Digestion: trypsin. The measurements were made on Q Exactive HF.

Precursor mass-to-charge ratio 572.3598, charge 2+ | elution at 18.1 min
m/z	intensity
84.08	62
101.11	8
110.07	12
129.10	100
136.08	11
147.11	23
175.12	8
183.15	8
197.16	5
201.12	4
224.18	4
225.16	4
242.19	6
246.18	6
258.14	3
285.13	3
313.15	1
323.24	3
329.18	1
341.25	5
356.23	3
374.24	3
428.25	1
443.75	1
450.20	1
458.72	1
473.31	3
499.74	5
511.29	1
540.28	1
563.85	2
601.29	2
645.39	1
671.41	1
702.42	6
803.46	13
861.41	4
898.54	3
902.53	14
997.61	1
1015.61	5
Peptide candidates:
* KLVTGATVQVK (0.99)
Formula: C51H94N14O15
Error: +2.4 ppm
Backbone bonds with an ion: 9 of 10
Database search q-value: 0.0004
Measured neutral mass: 1142.705 Da
Residues whose order the peaks leave open: A6-T7
Peak annotations: y1 at 147.11, y2 at 246.18, y3 at 374.24, y4 at 473.31, y6 at 645.39, y7 at 702.42, y8 at 803.46, y9 at 902.53, y10 at 1015.61, b2 at 242.19, b3 at 341.25, b7 at 671.41, b9 at 898.54, b10 at 997.61, y1-H2O at 129.10, y3-H2O at 356.23, b2-H2O at 224.18, b2-NH3 at 225.16, b3-H2O at 323.24, a1 at 101.11, p-NH3++ at 563.85, internal VTG at 258.14, internal TVQ at 329.18, internal TVQV at 428.25, K-NH3 immonium at 84.08